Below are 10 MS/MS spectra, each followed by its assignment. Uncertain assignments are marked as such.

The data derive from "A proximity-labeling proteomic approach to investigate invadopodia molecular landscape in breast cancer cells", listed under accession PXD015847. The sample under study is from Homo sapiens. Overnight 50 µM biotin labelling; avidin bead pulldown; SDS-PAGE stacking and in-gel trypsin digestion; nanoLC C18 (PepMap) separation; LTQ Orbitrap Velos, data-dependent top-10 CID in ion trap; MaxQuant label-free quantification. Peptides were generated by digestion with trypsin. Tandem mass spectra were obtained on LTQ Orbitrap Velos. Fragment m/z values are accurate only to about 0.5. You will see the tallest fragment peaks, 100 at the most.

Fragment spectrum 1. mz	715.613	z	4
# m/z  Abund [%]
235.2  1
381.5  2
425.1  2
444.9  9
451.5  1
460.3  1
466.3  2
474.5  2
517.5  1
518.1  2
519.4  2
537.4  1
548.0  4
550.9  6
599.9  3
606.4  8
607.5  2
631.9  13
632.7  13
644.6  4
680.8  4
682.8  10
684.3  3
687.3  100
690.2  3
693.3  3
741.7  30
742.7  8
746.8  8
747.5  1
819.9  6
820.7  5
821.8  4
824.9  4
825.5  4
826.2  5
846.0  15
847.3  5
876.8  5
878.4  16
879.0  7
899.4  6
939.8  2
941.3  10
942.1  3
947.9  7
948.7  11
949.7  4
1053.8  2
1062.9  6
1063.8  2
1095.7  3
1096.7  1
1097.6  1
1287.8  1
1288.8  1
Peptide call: QVAVRPQSVFVS[Phospho]PPPKDNNLSC[Carbamidomethyl]ALR
Match confidence: 0.85
PTMs: phosphorylation on S12 and carbamidomethylation on C22 | Chemical formula: C121H200N37O39PS | Calculated monoisotopic mass: 2858.4262 Da | Share of listed intensity explained: 21% | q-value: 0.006 | Measured neutral mass: 2858.423 Da
Labelled peaks:
- y4, 519.4
- y5, 606.4
- y5 iso1, 607.5
- y11 2+, 644.6
- y12-H2O 2+, 684.3
- y12 2+, 693.3
- y13 2+, 741.7
- y23 3+, 878.4
- y16-H3PO4 2+, 899.4
- y9, 1062.9
- y9 iso1, 1063.8

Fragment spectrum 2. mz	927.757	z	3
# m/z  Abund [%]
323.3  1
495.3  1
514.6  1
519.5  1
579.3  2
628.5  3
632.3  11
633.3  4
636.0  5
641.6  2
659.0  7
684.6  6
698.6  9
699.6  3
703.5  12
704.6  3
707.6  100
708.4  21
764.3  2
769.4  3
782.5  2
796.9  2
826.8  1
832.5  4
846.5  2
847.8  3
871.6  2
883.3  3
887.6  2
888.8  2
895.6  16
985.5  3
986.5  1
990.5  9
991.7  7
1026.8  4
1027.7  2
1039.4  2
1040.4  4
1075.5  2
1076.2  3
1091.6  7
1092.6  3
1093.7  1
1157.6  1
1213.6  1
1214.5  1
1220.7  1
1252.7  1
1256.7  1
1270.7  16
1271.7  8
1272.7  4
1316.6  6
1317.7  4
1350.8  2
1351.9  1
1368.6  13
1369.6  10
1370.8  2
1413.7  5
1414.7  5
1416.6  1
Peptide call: GGLKGSKS[Phospho]EDSELPPQTASEAPSEGSR
Match confidence: 0.70
Lower-ranked matches: GGLKGS[Phospho]KSEDSELPPQTASEAPSEGSR, probability 0.15; GGLKGSKSEDS[Phospho]ELPPQTASEAPSEGSR, probability 0.10
Measured neutral mass: 2780.249 Da
Labelled peaks for the first candidate:
- b12-H3PO4 2+, 579.3
- y6, 632.3
- y6 iso1, 633.3
- b13-H3PO4 2+, 636.0
- y13 2+, 659.0
- b14-H3PO4 2+, 684.6
- y14-H2O 2+, 698.6
- y7, 703.5
- y7 iso1, 704.6
- y14 2+, 707.6
- y8, 832.5
- b17-H3PO4 2+, 847.8
- b18-H3PO4 2+, 883.3
- y10, 990.5
- y10 iso1, 991.7
- b21-H3PO4 2+, 1026.8
- y11, 1091.6
- b12-H3PO4, 1157.6
- b13-H3PO4, 1270.7
- b13-H3PO4 iso1, 1271.7
- y13, 1316.6
- y13 iso1, 1317.7
- b13, 1368.6
- b13 iso1, 1369.6
- y14, 1413.7
- y14 iso1, 1414.7

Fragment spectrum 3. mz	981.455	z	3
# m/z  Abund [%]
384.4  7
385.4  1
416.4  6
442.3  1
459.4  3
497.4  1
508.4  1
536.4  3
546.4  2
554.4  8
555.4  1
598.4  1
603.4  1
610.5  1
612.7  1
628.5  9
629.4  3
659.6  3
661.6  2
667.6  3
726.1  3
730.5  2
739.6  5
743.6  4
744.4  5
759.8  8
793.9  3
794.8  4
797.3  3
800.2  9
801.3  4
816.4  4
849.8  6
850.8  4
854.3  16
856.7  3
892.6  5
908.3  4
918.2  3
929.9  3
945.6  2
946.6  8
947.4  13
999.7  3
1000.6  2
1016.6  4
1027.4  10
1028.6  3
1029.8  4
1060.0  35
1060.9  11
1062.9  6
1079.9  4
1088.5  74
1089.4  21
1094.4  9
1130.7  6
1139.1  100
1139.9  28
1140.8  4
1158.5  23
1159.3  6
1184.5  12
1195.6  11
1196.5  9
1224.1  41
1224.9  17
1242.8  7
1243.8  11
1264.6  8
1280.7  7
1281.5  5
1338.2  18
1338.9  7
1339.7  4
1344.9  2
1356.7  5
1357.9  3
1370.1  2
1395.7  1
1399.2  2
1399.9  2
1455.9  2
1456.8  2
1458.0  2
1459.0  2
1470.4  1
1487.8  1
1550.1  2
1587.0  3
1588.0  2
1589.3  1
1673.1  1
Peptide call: FGELEGWAPSHYLVLDENEQPDPS[Formyl]GK
Match confidence: 0.80
Measured neutral mass: 2941.343 Da
Labelled peaks:
- y6, 628.5
- y6 iso1, 629.4
- b13 2+, 744.4
- b14 2+, 793.9
- y18 2+, 1027.4
- b19 2+, 1094.4
- b20 2+, 1158.5
- y21 2+, 1184.5
- y11, 1243.8
- b22 2+, 1264.6
- b13, 1487.8

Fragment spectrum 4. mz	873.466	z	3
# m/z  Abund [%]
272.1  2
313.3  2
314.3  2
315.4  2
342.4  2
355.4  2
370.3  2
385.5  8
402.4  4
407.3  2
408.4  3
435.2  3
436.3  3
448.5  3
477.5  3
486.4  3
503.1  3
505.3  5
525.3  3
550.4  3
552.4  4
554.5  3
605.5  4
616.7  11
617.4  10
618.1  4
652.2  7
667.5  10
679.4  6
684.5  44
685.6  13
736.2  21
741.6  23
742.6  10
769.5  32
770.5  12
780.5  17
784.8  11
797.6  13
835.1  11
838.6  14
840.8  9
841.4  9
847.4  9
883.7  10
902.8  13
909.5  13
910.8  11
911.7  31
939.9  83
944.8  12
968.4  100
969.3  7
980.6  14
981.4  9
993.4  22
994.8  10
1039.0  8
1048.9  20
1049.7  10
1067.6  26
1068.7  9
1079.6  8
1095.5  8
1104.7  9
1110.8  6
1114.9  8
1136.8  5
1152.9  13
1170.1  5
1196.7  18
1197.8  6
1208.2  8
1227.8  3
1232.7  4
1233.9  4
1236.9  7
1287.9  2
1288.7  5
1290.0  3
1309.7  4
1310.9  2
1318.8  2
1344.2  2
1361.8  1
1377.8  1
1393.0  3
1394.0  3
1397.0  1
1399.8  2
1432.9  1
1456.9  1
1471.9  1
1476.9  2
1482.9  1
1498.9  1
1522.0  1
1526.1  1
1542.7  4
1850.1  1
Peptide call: unassigned
Measured neutral mass: 2617.376 Da

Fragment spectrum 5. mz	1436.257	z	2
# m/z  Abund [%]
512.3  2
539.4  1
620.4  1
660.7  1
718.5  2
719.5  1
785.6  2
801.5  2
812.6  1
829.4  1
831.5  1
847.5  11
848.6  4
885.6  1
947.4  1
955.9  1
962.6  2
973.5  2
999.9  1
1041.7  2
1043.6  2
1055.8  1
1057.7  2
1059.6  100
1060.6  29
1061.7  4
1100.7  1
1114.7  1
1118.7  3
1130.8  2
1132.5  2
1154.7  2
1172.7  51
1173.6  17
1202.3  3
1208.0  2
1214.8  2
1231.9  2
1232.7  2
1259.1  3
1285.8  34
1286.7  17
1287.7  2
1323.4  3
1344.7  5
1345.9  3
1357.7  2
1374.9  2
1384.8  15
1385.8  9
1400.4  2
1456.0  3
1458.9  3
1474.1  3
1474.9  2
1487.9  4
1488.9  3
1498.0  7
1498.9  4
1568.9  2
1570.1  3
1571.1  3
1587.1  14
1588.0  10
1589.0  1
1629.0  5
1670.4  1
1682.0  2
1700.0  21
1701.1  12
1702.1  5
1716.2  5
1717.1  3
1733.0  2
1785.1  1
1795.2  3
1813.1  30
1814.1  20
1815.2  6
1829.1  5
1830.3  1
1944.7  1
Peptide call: no reliable match
Measured neutral mass: 2870.499 Da

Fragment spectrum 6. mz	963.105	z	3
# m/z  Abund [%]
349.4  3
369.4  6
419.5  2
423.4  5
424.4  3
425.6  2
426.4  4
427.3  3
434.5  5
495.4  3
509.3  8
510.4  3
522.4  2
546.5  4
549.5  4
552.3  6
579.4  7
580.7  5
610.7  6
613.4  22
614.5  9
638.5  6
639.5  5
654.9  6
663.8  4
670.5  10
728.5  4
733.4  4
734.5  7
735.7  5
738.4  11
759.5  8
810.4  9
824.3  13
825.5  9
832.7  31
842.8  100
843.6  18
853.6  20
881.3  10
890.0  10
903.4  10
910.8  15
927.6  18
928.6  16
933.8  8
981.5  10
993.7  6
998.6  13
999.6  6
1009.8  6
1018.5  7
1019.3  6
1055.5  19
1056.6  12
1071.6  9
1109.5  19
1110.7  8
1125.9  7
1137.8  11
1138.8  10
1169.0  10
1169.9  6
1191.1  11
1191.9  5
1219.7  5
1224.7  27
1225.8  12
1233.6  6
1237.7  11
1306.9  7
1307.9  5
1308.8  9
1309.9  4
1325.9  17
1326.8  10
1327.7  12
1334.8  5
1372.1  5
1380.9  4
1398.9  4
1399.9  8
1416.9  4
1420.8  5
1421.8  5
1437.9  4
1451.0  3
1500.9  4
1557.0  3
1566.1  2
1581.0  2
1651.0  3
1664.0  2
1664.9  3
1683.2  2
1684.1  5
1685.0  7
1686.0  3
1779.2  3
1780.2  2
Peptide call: SFGTRPLSSGFSPEEAQQQDE[Carbamidomethyl]EFEK
Match confidence: 0.65
Lower-ranked matches: SFGTRPLSSGFSPEEAQQQD[Carbamidomethyl]EEFEK, probability 0.10; SFGTRPLSSGFSPEEAQQQDEE[Carbamidomethyl]FEK, probability 0.10
Measured neutral mass: 2886.293 Da
Labelled peaks for the first candidate:
- y3, 423.4
- b5, 549.5
- y4, 552.3
- y10 2+, 654.9
- y5, 738.4
- b7, 759.5
- y13 2+, 832.7
- y6, 853.6
- b17 2+, 890.0
- y7, 981.5
- y8, 1109.5
- y8 iso1, 1110.7
- b11, 1137.8
- b11 iso1, 1138.8
- b21 2+, 1169.0
- y9-H2O, 1219.7
- b12, 1224.7
- b12 iso1, 1225.8
- y9, 1237.7
- b23 2+, 1306.9
- y10, 1308.8
- y10 iso1, 1309.9
- y11, 1437.9

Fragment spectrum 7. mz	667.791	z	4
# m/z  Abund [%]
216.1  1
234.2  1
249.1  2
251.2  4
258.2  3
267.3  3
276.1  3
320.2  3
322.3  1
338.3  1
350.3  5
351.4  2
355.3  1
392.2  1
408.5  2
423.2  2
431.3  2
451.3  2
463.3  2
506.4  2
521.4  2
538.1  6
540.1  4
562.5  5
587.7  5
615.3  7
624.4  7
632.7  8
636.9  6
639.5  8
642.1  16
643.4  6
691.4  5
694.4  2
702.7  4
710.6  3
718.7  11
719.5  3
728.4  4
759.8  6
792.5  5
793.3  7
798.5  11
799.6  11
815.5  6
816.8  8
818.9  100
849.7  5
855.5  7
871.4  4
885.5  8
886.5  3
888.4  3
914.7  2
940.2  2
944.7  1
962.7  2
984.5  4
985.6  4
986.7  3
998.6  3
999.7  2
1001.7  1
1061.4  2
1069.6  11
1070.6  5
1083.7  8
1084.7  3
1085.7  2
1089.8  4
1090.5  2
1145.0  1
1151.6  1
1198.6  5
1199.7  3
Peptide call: NTGGWNDYKNNNSSN[Deamidated]WGGGRPDEK
Match confidence: 0.40
Lower-ranked matches: NTGGWNDYKNNN[Deamidated]SSNWGGGRPDEK, probability 0.40; NTGGWNDYKNN[Deamidated]NSSNWGGGRPDEK, probability 0.05
Measured neutral mass: 2667.135 Da
Labelled peaks for the first candidate:
- y2-H2O, 258.2
- y2, 276.1
- b11 2+, 632.7
- y17 3+, 642.1
- y19 3+, 718.7
- b22 3+ or y8-NH3, 798.5
- y8, 815.5
- y15 2+, 816.8
- y21 2+, 1198.6

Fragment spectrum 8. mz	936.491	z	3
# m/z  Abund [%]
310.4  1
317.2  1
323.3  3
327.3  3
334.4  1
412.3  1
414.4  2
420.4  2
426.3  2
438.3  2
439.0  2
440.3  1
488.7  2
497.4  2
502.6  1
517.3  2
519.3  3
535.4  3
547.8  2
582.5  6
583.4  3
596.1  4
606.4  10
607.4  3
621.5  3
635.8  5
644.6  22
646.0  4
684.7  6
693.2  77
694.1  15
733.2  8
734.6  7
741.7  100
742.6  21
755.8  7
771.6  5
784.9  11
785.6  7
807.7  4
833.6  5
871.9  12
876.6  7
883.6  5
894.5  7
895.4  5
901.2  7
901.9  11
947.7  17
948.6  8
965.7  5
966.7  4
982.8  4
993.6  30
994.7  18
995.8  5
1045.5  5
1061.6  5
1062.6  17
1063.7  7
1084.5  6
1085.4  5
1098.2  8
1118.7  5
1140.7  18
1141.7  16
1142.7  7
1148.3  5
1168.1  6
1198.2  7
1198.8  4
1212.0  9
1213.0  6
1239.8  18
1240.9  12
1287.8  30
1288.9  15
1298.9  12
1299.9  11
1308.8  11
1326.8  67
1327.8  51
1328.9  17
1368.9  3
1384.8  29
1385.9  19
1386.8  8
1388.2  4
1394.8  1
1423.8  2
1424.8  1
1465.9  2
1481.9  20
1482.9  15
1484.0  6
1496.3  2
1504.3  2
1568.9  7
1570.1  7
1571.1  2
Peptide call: [Formyl]-QVAVRPQSVFVSPPPKDNNLSC[Carbamidomethyl]ALR
Match confidence: 0.90
PTMs: formylation on the N-terminus and carbamidomethylation on C22 | Chemical formula: C122H199N37O37S | Calculated monoisotopic mass: 2806.4548 Da | Share of listed intensity explained: 58% | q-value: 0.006 | Measured neutral mass: 2806.451 Da
Labelled peaks:
- b3, 327.3
- b4, 426.3
- y4, 519.3
- b5, 582.5
- b5 iso1, 583.4
- y10 2+, 596.1
- y5, 606.4
- y5 iso1, 607.4
- y11 2+, 644.6
- y12 2+, 693.2
- y13 2+, 741.7
- y14 2+, 784.9
- b7, 807.7
- y7, 833.6
- b8-H2O, 876.6
- b8, 894.5
- y8, 947.7
- y8 iso1, 948.6
- a9, 965.7
- b9, 993.6
- b9 iso1, 994.7
- y9, 1062.6
- y9 iso1, 1063.7
- b10, 1140.7
- b10 iso1, 1141.7
- b11, 1239.8
- b11 iso1, 1240.9
- y11, 1287.8
- y11 iso1, 1288.9
- a12, 1298.9
- y12, 1384.8
- y12 iso1, 1385.9
- b13, 1423.8
- b13 iso1, 1424.8
- y13, 1481.9
- y13 iso1, 1482.9
- y14, 1568.9
- y14 iso1, 1570.1

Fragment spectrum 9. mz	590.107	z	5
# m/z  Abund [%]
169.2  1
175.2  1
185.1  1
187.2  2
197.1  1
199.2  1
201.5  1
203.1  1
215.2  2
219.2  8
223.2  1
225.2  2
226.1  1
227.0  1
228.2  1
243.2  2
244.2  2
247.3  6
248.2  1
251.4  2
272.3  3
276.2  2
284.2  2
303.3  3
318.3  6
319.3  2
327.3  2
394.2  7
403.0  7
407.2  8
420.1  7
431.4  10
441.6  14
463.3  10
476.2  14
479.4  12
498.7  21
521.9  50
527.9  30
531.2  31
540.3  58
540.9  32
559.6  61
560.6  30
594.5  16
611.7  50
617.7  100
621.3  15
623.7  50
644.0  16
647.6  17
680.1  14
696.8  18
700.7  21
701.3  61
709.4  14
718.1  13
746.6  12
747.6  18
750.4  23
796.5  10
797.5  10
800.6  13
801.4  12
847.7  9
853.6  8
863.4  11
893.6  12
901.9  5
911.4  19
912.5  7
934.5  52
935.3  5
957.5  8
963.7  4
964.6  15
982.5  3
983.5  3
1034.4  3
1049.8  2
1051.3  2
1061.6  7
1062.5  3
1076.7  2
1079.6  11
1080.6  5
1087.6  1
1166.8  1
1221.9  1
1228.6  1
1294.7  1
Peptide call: KPPRPGAPGH[Carbamidomethyl]LGSLASLSSPADSYNEGVK
Match confidence: 0.40
Lower-ranked matches: [Carbamidomethyl]-KPPRPGAPGHLGSLASLSSPADSYNEGVK, probability 0.20
Measured neutral mass: 2945.499 Da
Labelled peaks for the first candidate:
- y3, 303.3
- b4, 479.4
- b15 3+, 498.7
- b16 3+, 527.9
- y10 2+, 540.3
- b18 3+, 594.5
- b12 2+, 611.7
- b19 3+, 623.7
- y6, 709.4
- b15 2+, 747.6
- y7, 796.5
- b17 2+, 847.7
- y17 2+, 863.4
- y8, 911.4
- y8 iso1, 912.5
- b19 2+ or b28 3+, 934.5
- y9, 982.5
- y10-H2O, 1061.6
- y10, 1079.6
- y10 iso1, 1080.6

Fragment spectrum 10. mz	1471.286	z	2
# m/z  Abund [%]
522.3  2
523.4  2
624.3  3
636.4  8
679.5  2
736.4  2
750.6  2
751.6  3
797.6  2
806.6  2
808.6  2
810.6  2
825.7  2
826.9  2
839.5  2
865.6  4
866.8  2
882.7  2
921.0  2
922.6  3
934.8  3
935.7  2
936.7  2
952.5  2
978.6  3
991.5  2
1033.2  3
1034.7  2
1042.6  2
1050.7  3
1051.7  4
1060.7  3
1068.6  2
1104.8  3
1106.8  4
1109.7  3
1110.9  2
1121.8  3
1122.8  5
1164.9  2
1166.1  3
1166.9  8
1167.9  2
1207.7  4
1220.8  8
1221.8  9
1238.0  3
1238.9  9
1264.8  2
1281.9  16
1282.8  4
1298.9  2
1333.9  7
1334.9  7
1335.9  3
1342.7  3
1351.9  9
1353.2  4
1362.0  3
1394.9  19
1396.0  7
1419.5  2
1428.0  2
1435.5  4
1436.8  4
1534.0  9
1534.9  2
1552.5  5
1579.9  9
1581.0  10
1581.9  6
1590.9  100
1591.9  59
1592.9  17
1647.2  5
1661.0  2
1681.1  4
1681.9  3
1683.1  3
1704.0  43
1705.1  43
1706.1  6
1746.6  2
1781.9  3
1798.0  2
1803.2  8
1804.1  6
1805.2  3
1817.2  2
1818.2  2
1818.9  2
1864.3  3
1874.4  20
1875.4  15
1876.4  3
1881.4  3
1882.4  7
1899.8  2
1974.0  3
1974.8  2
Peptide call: QILGQLDGGSVAVLPVIDSTNQYLLD[Carbamidomethyl]R
Match confidence: 0.30
Measured neutral mass: 2940.557 Da
Labelled peaks:
- b6-NH3, 636.4
- b7-NH3, 751.6
- a8, 797.6
- b8-NH3, 808.6
- b9-NH3, 865.6
- b9-NH3 iso1, 866.8
- y7, 978.6
- b11-H2O, 1050.7
- b11-NH3, 1051.7
- b11, 1068.6
- b12-H2O, 1121.8
- b12-NH3, 1122.8
- y9, 1166.9
- y9 iso1, 1167.9
- b13-H2O, 1220.8
- b13-NH3, 1221.8
- b13, 1238.9
- y10-NH3, 1264.8
- y10, 1281.9
- y10 iso1, 1282.8
- b14-H2O, 1333.9
- b14-NH3, 1334.9
- b14-NH3 iso1, 1335.9
- b14, 1351.9
- y11, 1394.9
- y11 iso1, 1396.0
- y13, 1590.9
- y13 iso1, 1591.9
- b17, 1661.0
- y14, 1704.0
- y14 iso1, 1705.1
- y15, 1803.2
- y15 iso1, 1804.1
- y16, 1874.4
- y16 iso1, 1875.4